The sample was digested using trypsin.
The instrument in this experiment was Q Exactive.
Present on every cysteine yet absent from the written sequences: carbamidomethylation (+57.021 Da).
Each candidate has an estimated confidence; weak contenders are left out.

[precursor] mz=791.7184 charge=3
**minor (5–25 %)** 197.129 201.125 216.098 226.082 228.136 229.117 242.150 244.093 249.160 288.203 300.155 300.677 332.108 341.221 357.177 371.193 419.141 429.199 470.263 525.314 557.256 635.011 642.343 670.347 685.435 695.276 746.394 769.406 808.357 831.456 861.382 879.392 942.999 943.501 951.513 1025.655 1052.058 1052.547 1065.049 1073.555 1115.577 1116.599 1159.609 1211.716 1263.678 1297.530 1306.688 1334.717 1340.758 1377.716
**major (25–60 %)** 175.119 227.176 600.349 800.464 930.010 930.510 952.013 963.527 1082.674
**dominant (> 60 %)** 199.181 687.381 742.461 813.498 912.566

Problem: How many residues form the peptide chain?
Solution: 21 residues in total.

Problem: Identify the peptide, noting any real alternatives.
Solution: SPEMSYLASTDDIYISPSQIR (prob. 0.99)

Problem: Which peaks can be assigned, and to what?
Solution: 687.38 [y6]; 800.46 [y7]; 600.35 [y5]; 963.53 [y8]; 175.12 [y1]; 1297.53 [b12]; 670.35 [y6-NH3]; 808.36 [b7]; 879.39 [b8]; 300.68 [y5 2+]; 419.14 [int STDD]; 861.38 [b8-H2O]; 288.20 [y2]; 695.28 [b6]; 332.11 [int TDD]

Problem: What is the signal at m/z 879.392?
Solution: The peak at m/z 879.392 is b8: the first 8 residues (SPEMSYLA), charge 1+.

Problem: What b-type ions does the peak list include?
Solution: b6, b7, b8 and b12.

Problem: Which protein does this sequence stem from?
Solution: Transcription termination factor Rho (rho, A0A081V4G5, Burkholderia cepacia), residues 67 to 87; it is shared, with other genes numbering 1.

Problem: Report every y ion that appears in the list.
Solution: y1, y2, y5, y6, y7 and y8.